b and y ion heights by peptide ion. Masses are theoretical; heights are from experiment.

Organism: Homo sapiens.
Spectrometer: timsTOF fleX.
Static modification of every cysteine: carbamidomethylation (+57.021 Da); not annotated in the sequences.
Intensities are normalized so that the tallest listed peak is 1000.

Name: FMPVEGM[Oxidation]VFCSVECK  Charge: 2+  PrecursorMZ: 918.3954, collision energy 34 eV
279.1162; 383 = b2 / 376.1689; 411 = b3 / 436.1860; 354 = y3
604.2800; 241 = b5 / 622.2865; 475 = y5 / 661.3014; 553 = b6
782.3171; 156 = y6 / 808.3368; 333 = b7 / 907.4052; 1000 = b8
929.3856; 128 = y7 / 1175.4894; 397 = y9 / 1232.5109; 525 = y10
1361.5535; 418 = y11

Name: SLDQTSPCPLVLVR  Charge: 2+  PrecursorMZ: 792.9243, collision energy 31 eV
387.2714; 1000 = y3 / 444.2089; 409 = b4 / 486.3398; 879 = y4
545.2566; 773 = b5 / 632.2886; 803 = b6 / 696.4767; 773 = y6
889.3720; 651 = b8 / 953.5601; 909 = y8 / 1040.5922; 136 = y9
1099.5088; 1000 = b10 / 1198.5773; 151 = b11 / 1384.7253; 561 = y12

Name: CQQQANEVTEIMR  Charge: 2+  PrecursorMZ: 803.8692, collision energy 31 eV
289.0965; 173 = b2 / 306.1594; 561 = y2 / 417.1551; 460 = b3
419.2435; 604 = y3 / 545.2137; 1000 = b4 / 548.2861; 353 = y4
616.2508; 525 = b5 / 649.3338; 813 = y5 / 730.2937; 475 = b6
748.4022; 158 = y6 / 859.3363; 273 = b7 / 877.4448; 302 = y7
958.4047; 432 = b8 / 991.4877; 345 = y8 / 1059.4524; 432 = b9
1062.5248; 489 = y9 / 1190.5834; 662 = y10 / 1301.5791; 374 = b11
1318.6420; 611 = y11

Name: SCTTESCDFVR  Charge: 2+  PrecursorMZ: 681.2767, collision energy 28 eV
248.0699; 420 = b2 / 349.1176; 588 = b3 / 421.2558; 496 = y3
450.1653; 950 = b4 / 536.2827; 386 = y4 / 579.2079; 395 = b5
696.3134; 1000 = y5 / 783.3454; 109 = y6 / 826.2706; 336 = b7
912.3880; 471 = y7 / 941.2975; 782 = b8 / 1013.4357; 563 = y8
1088.3660; 328 = b9 / 1114.4834; 538 = y9

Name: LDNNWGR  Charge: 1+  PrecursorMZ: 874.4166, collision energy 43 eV
457.2041; 403 = b4 / 532.2626; 294 = y4 / 643.2834; 597 = b5
646.3056; 555 = y5 / 700.3049; 1000 = b6

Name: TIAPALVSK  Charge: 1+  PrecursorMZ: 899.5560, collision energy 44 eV
333.2133; 406 = y3 / 383.2289; 471 = b4 / 446.2973; 341 = y4
454.2660; 377 = b5 / 567.3501; 522 = b6 / 614.3872; 1000 = y6
666.4185; 486 = b7 / 685.4243; 797 = y7 / 798.5084; 319 = y8

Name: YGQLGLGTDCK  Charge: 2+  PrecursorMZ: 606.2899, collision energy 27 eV
307.1435; 195 = y2 / 349.1506; 723 = b3 / 422.1704; 168 = y3
462.2347; 165 = b4 / 519.2562; 119 = b5 / 523.2181; 284 = y4
580.2396; 297 = y5 / 632.3402; 139 = b6 / 689.3617; 172 = b7
693.3236; 149 = y6 / 750.3451; 1000 = y7 / 790.4094; 76 = b8
863.4291; 320 = y8 / 905.4363; 142 = b9 / 991.4877; 175 = y9
1048.5092; 149 = y10 / 1065.4669; 182 = b10

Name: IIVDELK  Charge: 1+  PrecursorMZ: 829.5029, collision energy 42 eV
389.2395; 1000 = y3 / 441.2708; 809 = b4 / 504.2664; 518 = y4
570.3134; 809 = b5 / 603.3348; 664 = y5 / 683.3974; 736 = b6
716.4189; 518 = y6

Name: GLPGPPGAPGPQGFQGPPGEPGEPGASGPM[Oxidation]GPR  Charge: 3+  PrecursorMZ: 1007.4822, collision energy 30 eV
613.2852; 1000 = y13++ / 647.3511; 867 = b8 / 754.8436; 393 = y16++
801.4254; 422 = b10 / 803.3699; 748 = y17++ / 831.8807; 474 = y18++
895.9100; 533 = y19++ / 898.4781; 467 = b11 / 997.9549; 459 = y21++
1026.5367; 148 = b12 / 1110.5106; 504 = y23++ / 1187.5477; 511 = y25++
1223.0663; 363 = y26++ / 1225.5630; 437 = y13 / 1230.6266; 823 = b14
1358.6852; 296 = b15

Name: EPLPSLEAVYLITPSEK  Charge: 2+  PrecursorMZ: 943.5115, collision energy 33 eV
340.1867; 830 = b3 / 460.2402; 1000 = y4 / 561.2878; 364 = y5
787.4560; 602 = y7 / 936.5037; 545 = b9 / 950.5193; 136 = y8
1120.6249; 398 = y10

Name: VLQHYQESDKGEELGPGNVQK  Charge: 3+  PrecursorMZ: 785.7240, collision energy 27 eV
628.3357; 678 = y12++ / 641.3406; 446 = b5 / 643.3122; 719 = b11++
699.3784; 372 = y7 / 707.8335; 1000 = b12++ / 769.3992; 703 = b6
772.3548; 570 = b13++ / 812.4625; 455 = y8 / 828.8969; 463 = b14++
857.9158; 645 = y16++ / 939.4474; 611 = y17++ / 941.5051; 653 = y9
1070.5476; 579 = y10

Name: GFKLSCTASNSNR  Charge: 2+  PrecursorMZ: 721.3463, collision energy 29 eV
490.2368; 699 = y4 / 577.2689; 783 = y5 / 648.3060; 868 = y6
794.3865; 614 = b7 / 865.4236; 1000 = b8 / 952.4557; 711 = b9
1267.5736; 108 = b12